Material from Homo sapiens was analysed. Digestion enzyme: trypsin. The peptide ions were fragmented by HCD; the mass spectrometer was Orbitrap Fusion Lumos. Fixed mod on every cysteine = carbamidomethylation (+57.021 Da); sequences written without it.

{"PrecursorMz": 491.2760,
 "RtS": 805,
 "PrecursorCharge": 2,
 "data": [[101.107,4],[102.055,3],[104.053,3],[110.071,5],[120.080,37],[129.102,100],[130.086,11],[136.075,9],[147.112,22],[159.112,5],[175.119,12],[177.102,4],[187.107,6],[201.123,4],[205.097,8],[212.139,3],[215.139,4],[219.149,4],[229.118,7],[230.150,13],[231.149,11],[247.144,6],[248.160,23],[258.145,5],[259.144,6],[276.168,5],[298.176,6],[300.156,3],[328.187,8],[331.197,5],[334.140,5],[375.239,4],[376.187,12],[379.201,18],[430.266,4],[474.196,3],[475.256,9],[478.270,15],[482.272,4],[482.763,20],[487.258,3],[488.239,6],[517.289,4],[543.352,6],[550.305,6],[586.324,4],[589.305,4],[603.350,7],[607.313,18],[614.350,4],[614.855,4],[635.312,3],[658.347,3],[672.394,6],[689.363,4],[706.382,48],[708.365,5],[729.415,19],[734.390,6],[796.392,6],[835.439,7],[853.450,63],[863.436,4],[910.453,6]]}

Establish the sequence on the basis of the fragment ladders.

The 2+ precursor ion, m/z 491.2760, has neutral mass 980.537 Da.

y series, C-terminal end first, starting from the mass of water plus a proton (19.018):
y1 147.112: +128.094 = K
y2 248.160: +101.048 = T
y3 379.201: +131.041 = M
y4 478.270: +99.069 = V
y5 607.313: +129.043 = E
y6 706.382: +99.069 = V
y7 853.450: +147.068 = F
Going from the last y ion to the whole peptide (MH+): 128.09 = K

In the b series, reading runs from the N-terminus and begins at a proton (1.007):
b2 276.168: +275.161 = a gap that could be F + K
b3 375.239: +99.071 = V
b5 603.350: +228.111 = a gap that could be D + L/I, or E + V, or M + P
b6 734.390: +131.040 = M
b7 835.439: +101.049 = T
MH+ less water exceeds the last b ion by 128.10, corresponding to K

Assigned peptide KFVEVMTK, theoretical mass 980.536 Da.

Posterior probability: 99%
Peak annotations:
147.112 y1
248.160 y2
379.201 y3
478.270 y4
607.313 y5
706.382 y6
853.450 y7
276.168 b2
375.239 b3
603.350 b5
734.390 b6
835.439 b7
129.102 y1-H2O
130.086 y1-NH3
230.150 y2-H2O
589.305 y5-H2O
259.144 b2-NH3
487.258 b4-NH3
586.324 b5-NH3
101.107 a1
482.272 precursor-H2O 2+
482.763 precursor-NH3 2+
201.123 VE-CO internal
219.149 FV-CO internal
229.118 VE internal
247.144 FV internal
328.187 VEV internal
376.187 FVE internal
475.256 FVEV internal
102.055 E immonium
104.053 M immonium
120.080 F immonium